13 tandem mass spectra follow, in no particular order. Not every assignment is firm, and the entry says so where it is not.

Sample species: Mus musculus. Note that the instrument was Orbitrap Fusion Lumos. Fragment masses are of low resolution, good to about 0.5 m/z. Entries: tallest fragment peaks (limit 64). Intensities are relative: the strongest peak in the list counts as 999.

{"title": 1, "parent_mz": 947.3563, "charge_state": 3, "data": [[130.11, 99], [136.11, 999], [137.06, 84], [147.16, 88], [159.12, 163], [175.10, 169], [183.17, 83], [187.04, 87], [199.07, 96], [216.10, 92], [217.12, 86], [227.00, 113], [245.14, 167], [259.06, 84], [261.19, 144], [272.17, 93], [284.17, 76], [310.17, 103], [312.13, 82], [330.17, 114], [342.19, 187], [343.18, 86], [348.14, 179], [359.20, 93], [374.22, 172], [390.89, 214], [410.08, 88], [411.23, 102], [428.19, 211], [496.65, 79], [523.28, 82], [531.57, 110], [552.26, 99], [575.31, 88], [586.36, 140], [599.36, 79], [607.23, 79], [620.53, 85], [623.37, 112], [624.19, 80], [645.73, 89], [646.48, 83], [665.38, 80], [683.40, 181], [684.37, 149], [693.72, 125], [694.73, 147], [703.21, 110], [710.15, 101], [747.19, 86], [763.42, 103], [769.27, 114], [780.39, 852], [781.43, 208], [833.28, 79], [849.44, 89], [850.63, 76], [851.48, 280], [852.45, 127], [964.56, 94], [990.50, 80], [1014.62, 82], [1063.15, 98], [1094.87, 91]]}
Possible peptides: no peptide assigned

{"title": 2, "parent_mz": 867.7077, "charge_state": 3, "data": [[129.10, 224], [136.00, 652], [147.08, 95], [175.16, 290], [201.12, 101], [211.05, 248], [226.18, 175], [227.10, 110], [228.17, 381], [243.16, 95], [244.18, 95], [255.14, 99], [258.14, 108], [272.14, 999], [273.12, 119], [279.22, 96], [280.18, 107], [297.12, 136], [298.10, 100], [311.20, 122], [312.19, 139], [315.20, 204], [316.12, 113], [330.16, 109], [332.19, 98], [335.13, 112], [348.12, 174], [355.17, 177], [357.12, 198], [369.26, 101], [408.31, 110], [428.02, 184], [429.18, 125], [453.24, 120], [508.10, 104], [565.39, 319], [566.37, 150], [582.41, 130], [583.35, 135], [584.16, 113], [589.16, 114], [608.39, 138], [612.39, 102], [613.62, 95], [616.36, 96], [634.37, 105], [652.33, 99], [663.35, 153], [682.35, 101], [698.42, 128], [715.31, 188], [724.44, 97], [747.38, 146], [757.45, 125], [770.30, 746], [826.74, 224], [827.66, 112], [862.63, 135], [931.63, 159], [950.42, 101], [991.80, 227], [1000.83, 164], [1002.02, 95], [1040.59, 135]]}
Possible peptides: {"VQSLEGEKLS[+79.9663]PKS[+79.9663]DIS[+79.9663]PLT[+79.9663]PR": "85%"}
Precursor mass error: +1.3 ppm; Protein match: Microtubule-associated protein 1B (Map1b, P14873); Taxon: Mus musculus
Ion assignments: 175.16 is y1 | 272.14 is y2 | 453.24 is y3 | 663.35 is y5 | 332.19 is y5^2+ | 228.17 is b2 | 315.20 is b3 | 255.14 is y2-NH3 | 355.17 is y3-H3PO4 | 565.39 is y5-H3PO4

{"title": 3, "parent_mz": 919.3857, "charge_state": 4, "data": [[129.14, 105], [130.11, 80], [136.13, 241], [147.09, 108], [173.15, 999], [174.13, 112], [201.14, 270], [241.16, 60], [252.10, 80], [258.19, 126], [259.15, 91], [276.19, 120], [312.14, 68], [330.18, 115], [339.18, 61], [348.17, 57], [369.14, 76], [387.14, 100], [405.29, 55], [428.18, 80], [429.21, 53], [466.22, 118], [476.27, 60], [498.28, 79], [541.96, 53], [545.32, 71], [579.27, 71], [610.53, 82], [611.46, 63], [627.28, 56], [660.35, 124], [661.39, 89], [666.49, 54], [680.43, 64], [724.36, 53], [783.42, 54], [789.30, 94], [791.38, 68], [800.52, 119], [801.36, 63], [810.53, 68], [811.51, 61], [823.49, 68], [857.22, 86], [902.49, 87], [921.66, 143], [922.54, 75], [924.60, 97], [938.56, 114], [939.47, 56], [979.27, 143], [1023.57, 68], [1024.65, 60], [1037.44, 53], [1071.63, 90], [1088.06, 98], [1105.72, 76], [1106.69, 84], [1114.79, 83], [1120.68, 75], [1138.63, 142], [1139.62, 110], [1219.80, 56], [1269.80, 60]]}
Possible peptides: {"SLEETLHNVDLS[+79.9663]SDDELPRDEEALEDS[+79.9663]AEEK": "50%", "SLEETLHNVDLSS[+79.9663]DDELPRDEEALEDS[+79.9663]AEEK": "45%"}
Protein match: Caveolae-associated protein 2 (Cavin2, Q63918); Taxon: Mus musculus
Ion assignments for the first candidate: 147.09 is y1 | 276.19 is y2 | 405.29 is y3 | 476.27 is y4 | 1071.63 is y9 | 201.14 is b2 | 330.18 is b3 | 810.53 is b7 | 1023.57 is b9 | 1138.63 is b10 | 129.14 is y1-H2O | 258.19 is y2-H2O | 387.14 is y3-H2O | 545.32 is y5-H3PO4 | 660.35 is y6-H3PO4 | 789.30 is y7-H3PO4 | 902.49 is y8-H3PO4 | 800.52 is y14-H3PO4^2+ | 857.22 is y15-H3PO4^2+ | 921.66 is y16-H3PO4^2+ | 312.14 is b3-H2O | 173.15 is a2 | 979.27 is y17-H3PO4^2+ or b26-H3PO4^3+ | 1139.62 is b10 isotope

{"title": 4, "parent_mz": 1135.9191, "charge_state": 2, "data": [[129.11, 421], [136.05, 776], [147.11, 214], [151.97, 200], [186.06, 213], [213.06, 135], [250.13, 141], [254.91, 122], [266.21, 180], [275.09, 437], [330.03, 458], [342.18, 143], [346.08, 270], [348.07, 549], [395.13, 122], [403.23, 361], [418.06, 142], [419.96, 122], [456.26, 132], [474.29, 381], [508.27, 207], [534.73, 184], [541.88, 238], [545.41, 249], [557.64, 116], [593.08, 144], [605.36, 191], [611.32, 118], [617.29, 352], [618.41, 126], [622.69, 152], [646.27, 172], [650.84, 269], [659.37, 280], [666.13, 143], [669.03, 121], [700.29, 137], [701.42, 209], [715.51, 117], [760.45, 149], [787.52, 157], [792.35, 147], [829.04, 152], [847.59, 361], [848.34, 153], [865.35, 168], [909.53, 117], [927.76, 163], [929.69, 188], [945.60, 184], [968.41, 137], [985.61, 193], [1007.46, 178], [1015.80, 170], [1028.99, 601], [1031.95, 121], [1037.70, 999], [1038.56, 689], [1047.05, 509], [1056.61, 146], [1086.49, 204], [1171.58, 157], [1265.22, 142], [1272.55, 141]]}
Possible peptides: {"SDREETES[+79.9663]S[+79.9663]EGEETAAGAGAK": "55%", "SDREET[+79.9663]ES[+79.9663]SEGEETAAGAGAK": "20%", "SDREET[+79.9663]ESS[+79.9663]EGEETAAGAGAK": "15%"}
Protein match: Ceramide synthase 2 (Cers2, Q924Z4); Taxon: Mus musculus
Ion assignments for the first candidate: 147.11 is y1 | 275.09 is y3 | 346.08 is y4 | 403.23 is y5 | 474.29 is y6 | 545.41 is y7 | 646.27 is y8 | 617.29 is b5 | 847.59 is b7 | 129.11 is y1-H2O | 456.26 is y6-H2O | 342.18 is b3-NH3 | 700.29 is b6-H2O | 701.42 is b6-NH3 | 618.41 is b5 isotope

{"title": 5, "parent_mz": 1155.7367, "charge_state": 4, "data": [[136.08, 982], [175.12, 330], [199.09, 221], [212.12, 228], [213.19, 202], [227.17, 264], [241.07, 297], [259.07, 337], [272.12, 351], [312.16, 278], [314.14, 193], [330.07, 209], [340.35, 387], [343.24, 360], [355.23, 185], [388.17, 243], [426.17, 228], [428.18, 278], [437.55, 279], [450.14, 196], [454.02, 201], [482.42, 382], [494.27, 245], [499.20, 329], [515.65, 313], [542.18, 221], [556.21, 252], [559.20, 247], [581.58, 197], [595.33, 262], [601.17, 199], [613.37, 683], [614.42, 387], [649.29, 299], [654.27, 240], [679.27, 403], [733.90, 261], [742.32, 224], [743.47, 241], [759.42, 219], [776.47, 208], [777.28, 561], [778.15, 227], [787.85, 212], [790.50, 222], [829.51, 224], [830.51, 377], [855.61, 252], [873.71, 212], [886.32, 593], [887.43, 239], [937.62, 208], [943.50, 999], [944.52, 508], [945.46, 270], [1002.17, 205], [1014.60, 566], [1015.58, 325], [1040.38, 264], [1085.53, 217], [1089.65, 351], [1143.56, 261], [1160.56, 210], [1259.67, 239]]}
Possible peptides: not identified

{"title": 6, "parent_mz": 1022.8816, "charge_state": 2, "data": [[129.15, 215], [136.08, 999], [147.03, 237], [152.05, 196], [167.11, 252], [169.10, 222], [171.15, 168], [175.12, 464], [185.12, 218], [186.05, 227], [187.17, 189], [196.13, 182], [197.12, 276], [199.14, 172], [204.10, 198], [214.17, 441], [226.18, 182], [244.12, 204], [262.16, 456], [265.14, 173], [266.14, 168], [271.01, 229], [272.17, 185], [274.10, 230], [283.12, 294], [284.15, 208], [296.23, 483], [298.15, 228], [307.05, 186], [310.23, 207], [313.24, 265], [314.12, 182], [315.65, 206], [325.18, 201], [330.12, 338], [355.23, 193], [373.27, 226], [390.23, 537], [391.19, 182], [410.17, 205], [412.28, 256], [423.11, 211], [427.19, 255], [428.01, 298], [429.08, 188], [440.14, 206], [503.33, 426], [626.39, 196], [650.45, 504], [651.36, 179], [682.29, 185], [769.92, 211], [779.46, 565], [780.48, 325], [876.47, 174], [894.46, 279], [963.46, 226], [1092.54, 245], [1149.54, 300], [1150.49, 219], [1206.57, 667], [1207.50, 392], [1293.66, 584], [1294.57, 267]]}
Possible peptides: {"VNSS[+79.9663]GESGGES[+79.9663]DEFLQSR": "50%", "VNS[+79.9663]SGESGGES[+79.9663]DEFLQSR": "45%"}
Protein match: Eukaryotic translation initiation factor 5B (Eif5b, Q05D44); Taxon: Mus musculus
Ion assignments for the first candidate: 175.12 is y1 | 262.16 is y2 | 390.23 is y3 | 503.33 is y4 | 650.45 is y5 | 779.46 is y6 | 894.46 is y7 | 214.17 is b2 | 373.27 is y3-NH3 | 876.47 is y7-H2O | 963.46 is y8-H3PO4 | 1092.54 is y9-H3PO4 | 1149.54 is y10-H3PO4 | 1206.57 is y11-H3PO4 | 1293.66 is y12-H3PO4 | 196.13 is b2-H2O | 197.12 is b2-NH3 | 283.12 is b3-H2O | 427.19 is b5-H3PO4 | 440.14 is a4 | 391.19 is y3 isotope | 651.36 is y5 isotope | 780.48 is y6 isotope | 1150.49 is y10-H3PO4 isotope | 1207.50 is y11-H3PO4 isotope | 1294.57 is y12-H3PO4 isotope

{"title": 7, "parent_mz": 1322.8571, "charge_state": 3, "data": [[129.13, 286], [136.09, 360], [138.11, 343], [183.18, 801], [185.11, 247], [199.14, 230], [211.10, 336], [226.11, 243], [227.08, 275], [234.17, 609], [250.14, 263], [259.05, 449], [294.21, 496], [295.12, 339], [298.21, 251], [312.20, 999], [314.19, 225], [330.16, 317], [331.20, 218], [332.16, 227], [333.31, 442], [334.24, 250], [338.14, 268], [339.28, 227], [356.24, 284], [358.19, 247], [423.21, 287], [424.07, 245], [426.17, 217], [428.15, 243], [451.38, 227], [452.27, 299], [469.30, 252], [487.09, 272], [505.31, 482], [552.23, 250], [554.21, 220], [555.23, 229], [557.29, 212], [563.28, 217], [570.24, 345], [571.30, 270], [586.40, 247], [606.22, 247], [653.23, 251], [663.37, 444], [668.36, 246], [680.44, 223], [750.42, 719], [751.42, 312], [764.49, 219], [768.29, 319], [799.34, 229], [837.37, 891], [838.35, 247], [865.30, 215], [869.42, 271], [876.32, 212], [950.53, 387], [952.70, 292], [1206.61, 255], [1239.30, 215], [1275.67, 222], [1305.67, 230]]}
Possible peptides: unassigned

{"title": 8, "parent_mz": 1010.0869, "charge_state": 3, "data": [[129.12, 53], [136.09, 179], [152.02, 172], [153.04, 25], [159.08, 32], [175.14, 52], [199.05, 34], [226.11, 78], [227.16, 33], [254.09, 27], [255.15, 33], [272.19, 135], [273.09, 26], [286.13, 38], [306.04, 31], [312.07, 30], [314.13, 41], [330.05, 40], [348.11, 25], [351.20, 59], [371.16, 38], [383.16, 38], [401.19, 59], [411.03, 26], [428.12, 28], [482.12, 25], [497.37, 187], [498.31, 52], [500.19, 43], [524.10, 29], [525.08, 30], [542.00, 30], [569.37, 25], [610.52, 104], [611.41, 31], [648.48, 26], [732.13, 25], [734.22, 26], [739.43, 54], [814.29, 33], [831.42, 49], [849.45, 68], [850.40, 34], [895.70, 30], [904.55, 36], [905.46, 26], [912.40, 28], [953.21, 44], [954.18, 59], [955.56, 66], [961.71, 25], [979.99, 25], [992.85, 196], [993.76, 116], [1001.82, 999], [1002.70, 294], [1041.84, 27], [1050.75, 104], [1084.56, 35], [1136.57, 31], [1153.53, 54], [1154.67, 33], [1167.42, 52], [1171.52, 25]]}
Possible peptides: {"VS[+79.9663]DSESEDPPRPQAS[+79.9663]DSESEELPKPR": "55%", "VSDS[+79.9663]ESEDPPRPQAS[+79.9663]DSESEELPKPR": "30%", "VSDSES[+79.9663]EDPPRPQAS[+79.9663]DSESEELPKPR": "10%"}
Protein match: Protein IWS1 homolog (Iws1, Q8C1D8); Taxon: Mus musculus
Ion assignments for the first candidate: 175.14 is y1 | 272.19 is y2 | 497.37 is y4 | 610.52 is y5 | 955.56 is y8 | 1084.56 is y9 | 1050.75 is y18^2+ | 814.29 is b7 | 255.15 is y2-NH3 | 904.55 is y16-H3PO4^2+ | 992.85 is y17-H2O^2+ | 371.16 is b4-H3PO4 | 500.19 is b5-H3PO4 | 831.42 is b8-H3PO4 | 1001.82 is y17^2+ or y18-H3PO4^2+ | 498.31 is y4 isotope | 611.41 is y5 isotope

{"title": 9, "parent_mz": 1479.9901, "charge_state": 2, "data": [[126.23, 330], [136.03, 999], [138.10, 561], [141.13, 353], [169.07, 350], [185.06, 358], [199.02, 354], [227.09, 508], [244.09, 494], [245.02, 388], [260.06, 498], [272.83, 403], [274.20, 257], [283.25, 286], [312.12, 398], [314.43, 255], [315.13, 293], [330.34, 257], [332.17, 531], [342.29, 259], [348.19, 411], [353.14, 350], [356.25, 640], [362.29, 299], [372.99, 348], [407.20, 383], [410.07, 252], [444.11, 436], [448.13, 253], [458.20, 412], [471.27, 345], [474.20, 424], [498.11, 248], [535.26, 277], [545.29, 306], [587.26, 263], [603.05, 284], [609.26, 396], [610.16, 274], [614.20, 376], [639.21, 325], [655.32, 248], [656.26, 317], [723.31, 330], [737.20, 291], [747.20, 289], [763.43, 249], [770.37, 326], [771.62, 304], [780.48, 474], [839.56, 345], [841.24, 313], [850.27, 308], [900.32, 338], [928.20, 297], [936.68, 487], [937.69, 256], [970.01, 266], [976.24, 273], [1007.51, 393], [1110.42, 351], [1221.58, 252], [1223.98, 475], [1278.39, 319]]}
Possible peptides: {"NEEDS[+79.9663]EGS[+79.9663]S[+79.9663]DEDEDEDGVGNTTFLK isolated at M+1": "99%"}
Protein match: Eukaryotic translation initiation factor 3 subunit C (Eif3c, Q8R1B4); Taxon: Mus musculus
Ion assignments: 260.06 is y2 | 407.20 is y3 | 609.26 is y5 | 723.31 is y6 | 780.48 is y7 | 936.68 is y9 | 770.37 is y14^2+ | 976.24 is y17^2+ | 244.09 is b2 | 372.99 is b3 | 655.32 is b5 | 841.24 is b7 | 763.43 is y7-NH3 | 227.09 is b2-NH3 | 937.69 is y9 isotope

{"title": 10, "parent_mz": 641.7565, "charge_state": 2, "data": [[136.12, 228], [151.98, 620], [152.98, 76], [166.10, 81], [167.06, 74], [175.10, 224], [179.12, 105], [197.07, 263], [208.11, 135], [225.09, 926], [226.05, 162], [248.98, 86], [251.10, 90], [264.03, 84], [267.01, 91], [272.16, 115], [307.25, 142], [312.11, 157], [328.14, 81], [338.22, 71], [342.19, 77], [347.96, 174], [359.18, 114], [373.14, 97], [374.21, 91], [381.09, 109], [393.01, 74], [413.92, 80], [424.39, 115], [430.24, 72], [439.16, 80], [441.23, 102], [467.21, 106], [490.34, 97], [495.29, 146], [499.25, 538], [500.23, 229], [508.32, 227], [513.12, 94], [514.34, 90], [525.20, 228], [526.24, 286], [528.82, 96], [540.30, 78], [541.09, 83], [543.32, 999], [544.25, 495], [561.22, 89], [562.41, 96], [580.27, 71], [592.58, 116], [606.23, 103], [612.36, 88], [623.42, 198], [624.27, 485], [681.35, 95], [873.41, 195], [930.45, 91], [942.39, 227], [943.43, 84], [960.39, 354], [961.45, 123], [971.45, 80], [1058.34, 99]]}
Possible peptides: {"SHSSSSS[+79.9663]PSPSR": "70%", "SHSSSS[+79.9663]SPSPSR": "10%", "SHSSS[+79.9663]SSPSPSR": "10%", "SHSS[+79.9663]SSSPSPSR": "5%"}
Protein match: Serine/arginine repetitive matrix protein 2 (Srrm2, Q8BTI8); Taxon: Mus musculus
Ion assignments for the first candidate: 175.10 is y1 | 359.18 is y3 | 543.32 is y5 | 971.45 is y9 | 1058.34 is y10 | 225.09 is b2 | 312.11 is b3 | 342.19 is y3-NH3 | 525.20 is y5-H2O | 526.24 is y5-NH3 | 612.36 is y6-H3PO4 | 873.41 is y9-H3PO4 | 960.39 is y10-H3PO4 | 381.09 is b4-H2O | 197.07 is a2 | 961.45 is y10-H3PO4 isotope

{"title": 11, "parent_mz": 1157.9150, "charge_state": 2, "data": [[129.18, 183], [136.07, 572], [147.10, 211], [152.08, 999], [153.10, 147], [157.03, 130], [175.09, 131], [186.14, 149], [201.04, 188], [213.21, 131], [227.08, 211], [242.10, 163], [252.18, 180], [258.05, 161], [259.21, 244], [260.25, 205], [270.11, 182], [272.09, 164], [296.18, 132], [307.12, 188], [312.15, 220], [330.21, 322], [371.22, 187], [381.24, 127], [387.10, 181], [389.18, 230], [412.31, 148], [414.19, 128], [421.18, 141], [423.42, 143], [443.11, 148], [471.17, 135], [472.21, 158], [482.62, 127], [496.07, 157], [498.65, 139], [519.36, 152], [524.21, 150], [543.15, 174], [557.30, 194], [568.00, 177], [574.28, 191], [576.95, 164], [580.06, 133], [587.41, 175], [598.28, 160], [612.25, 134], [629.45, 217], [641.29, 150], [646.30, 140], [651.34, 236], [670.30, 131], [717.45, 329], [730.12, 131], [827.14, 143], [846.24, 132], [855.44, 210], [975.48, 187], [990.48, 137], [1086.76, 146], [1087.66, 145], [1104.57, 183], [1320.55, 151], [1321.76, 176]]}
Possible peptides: no peptide assigned

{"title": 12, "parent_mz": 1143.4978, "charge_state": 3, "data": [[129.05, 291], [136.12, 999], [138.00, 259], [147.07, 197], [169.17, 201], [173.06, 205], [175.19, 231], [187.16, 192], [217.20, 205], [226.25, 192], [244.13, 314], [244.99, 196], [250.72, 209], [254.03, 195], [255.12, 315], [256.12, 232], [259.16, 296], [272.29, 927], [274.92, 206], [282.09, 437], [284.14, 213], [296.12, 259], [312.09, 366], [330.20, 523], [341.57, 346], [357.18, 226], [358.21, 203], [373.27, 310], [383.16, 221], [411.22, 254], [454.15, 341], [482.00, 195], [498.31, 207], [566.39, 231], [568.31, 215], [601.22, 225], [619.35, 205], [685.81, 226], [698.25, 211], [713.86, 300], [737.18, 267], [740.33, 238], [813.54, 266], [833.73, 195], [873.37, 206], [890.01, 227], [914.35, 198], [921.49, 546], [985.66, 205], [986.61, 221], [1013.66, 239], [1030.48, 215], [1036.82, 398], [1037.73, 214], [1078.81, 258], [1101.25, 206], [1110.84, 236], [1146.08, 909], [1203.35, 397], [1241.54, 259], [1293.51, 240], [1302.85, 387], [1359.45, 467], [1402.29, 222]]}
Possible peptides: no confident match

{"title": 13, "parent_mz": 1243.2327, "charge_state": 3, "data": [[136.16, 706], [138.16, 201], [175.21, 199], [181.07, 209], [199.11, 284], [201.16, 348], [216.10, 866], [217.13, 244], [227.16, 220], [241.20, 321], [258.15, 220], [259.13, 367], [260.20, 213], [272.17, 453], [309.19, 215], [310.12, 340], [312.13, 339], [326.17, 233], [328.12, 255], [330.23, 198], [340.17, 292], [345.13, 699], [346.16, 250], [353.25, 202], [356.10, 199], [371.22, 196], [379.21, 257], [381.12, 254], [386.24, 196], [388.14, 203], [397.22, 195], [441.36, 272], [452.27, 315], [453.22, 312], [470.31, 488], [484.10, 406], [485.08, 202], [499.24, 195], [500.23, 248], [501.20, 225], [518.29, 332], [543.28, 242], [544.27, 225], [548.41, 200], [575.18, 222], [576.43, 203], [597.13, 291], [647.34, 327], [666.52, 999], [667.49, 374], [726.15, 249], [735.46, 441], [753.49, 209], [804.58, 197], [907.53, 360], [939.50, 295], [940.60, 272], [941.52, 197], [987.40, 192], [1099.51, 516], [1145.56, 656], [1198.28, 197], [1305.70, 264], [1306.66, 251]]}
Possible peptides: unknown